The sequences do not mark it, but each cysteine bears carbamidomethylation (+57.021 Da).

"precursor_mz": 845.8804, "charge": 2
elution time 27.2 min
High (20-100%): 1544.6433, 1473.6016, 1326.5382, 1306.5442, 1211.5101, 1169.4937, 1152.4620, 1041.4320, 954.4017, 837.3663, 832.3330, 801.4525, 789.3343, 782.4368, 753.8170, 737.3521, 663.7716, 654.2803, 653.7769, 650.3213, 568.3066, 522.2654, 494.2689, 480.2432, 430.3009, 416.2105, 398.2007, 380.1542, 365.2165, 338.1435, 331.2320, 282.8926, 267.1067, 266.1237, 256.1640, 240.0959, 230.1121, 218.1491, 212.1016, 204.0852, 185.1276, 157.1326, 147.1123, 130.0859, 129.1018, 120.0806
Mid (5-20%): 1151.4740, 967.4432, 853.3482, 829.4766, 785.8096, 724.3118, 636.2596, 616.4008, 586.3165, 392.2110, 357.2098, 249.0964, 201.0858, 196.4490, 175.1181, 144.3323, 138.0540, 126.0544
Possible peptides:
#1 LAAEHQSTEEDDFAK | 0.99
Molecular formula: C71H107N19O29; Calculated mass: 1689.7482 Da; Error: -1.2 ppm; Bonds covered: 13 of 14; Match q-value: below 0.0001; Taxon: Sparus aurata; Neutral mass: 1689.746 Da; Order not shown by the fragments: E10-D11
Interpreted peaks: 120.0806 (Imm-F), 129.1018 (y1-H2O), 130.0859 (y1-NH3), 147.1123 (y1), 157.1326 (a2), 185.1276 (b2), 201.0858 (internal AE), 218.1491 (y2), 249.0964 (internal EH-H2O), 256.1640 (b3), 266.1237 (internal HQ), 267.1067 (internal EH), 338.1435 (internal AEH), 365.2165 (y3), 480.2432 (y4), 494.2689 (a5), 522.2654 (b5), 650.3213 (b6), 653.7769 (y11^2+), 654.2803 (y11^2+ isotope), 663.7716 (b12^2+), 724.3118 (y6), 737.3521 (b7), 753.8170 (y13^2+), 789.3343 (y14^2+), 837.3663 (p-NH3^2+), 853.3482 (y7), 954.4017 (y8), 967.4432 (b9), 1041.4320 (y9), 1151.4740 (y10-H2O), 1152.4620 (y10-NH3), 1169.4937 (y10), 1211.5101 (b11), 1306.5442 (y11), 1326.5382 (b12), 1473.6016 (b13), 1544.6433 (b14)

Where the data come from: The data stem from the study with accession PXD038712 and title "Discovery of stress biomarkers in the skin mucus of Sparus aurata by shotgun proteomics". Species: Sparus aurata. The sample: material: skin mucus; treatment: hypoxia. Digestion of the proteins employed trypsin. Instrument | Q Exactive.